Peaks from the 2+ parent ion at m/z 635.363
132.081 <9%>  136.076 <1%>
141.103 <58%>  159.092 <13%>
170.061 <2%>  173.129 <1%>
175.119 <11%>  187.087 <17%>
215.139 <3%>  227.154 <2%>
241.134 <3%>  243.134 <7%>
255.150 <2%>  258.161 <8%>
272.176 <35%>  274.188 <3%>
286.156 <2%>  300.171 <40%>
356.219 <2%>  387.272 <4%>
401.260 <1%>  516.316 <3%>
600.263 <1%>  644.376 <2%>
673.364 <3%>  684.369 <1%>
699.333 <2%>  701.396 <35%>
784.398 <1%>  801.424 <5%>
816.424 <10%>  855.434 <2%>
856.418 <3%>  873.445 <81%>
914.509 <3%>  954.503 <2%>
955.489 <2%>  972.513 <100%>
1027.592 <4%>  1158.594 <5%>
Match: IELLQQELQR (highly likely)
Modified residues: none; Explained intensity: 8%; Cleavages seen: 5 of 9; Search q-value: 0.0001; Source protein: Bm8 interacting protein 2-11 (100463492, D5MTP2); Species: Bombyx mori; Neutral mass: 1268.711 Da
Matched peaks: 175.119 y1, 215.139 a2, 243.134 b2, 356.219 b3, 673.364 y5, 784.398 y6-NH3, 801.424 y6, 914.509 y7, 1027.592 y8

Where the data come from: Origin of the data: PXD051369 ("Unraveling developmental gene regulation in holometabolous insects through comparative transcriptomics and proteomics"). The sample under study is from Bombyx mori. Sample conditions: material: whole animal; time: pupa, day 3 post-pupation; stage: pupa. Protease used: trypsin. Note that the data were acquired on Orbitrap Exploris 480 with HCD fragmentation.